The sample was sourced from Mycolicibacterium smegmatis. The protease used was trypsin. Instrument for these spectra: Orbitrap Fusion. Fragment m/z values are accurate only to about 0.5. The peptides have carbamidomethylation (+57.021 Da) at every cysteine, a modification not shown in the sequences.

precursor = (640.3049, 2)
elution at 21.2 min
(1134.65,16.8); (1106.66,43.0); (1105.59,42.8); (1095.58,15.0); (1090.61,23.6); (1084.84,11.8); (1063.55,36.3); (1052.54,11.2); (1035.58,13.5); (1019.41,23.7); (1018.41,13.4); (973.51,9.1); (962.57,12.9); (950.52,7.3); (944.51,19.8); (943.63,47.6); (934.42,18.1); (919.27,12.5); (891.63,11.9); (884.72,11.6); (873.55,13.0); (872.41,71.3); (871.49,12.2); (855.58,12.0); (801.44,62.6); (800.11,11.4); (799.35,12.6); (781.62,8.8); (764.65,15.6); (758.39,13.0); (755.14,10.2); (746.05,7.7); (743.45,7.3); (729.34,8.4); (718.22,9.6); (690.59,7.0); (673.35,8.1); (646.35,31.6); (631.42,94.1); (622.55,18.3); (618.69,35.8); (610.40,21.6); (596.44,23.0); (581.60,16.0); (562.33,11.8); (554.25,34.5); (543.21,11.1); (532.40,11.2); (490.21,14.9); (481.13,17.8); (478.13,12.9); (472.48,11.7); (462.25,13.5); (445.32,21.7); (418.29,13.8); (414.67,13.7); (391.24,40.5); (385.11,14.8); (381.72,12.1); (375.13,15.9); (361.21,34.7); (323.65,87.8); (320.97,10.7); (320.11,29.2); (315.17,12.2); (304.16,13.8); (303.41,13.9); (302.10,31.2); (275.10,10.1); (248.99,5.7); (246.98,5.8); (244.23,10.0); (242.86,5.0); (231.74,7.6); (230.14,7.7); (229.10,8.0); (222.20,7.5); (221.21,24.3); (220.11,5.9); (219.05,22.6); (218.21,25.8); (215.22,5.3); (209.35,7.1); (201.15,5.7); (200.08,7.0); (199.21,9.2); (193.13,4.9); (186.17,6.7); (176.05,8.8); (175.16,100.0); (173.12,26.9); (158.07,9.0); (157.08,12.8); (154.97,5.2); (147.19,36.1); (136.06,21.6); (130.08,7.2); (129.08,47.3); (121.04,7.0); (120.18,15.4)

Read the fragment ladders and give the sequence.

Neutral mass 1278.595 Da (precursor m/z 640.3049, 2+).

With water plus a proton (19.018) as the starting point, the y ladder from the C-terminus reads:
y1 175.16: +156.14 = R
y2 304.16: +129.00 = E
y3 361.21: +57.05 = G
y4 490.21: +129.00 = E
y5 646.35: +156.14 = R
Gap between the last y ion and the whole peptide (MH+): 633.25 = residues not identified by this step

b ions read from the N-terminal end; the starting point is a proton (1.007):
b2 173.12: +172.11 = maybe A + T, or D + G; order not shown
b3 320.11: +146.99 = F
b4 391.24: +71.13 = A
b5 462.25: +71.01 = A
b? 1105.59: +643.34 = residues not identified by this step
Spacing between the final b ion and MH+ minus water: 156.00 = R

b 462.25 plus y 646.35 differs from the neutral mass plus two protons by 172.01 = maybe A + T, or D + G; order not shown

That gives [172.11]FAA[172.01]REGER; these steps do not settle the rest.

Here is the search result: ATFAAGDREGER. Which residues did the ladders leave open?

- AT: calculated 172.085, observed 172.11
- GD: calculated 172.048, observed 172.01
The peptide's calculated mass is 1278.595 Da.

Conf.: 99%
Identified fragments: 175.16 y(1)+, 304.16 y(2)+, 361.21 y(3)+, 490.21 y(4)+, 646.35 y(5)+, 554.25 y(10)++, 173.12 b(2)+, 320.11 b(3)+, 391.24 b(4)+, 462.25 b(5)+, 1105.59 b(11)+, 743.45 y(6)-H2O+, 872.41 y(8)-NH3+, 154.97 b(2)-H2O+, 302.10 b(3)-H2O+, 631.42 parent-H2O++, 120.18 F immonium, 873.55 y(8)-NH3+ isotope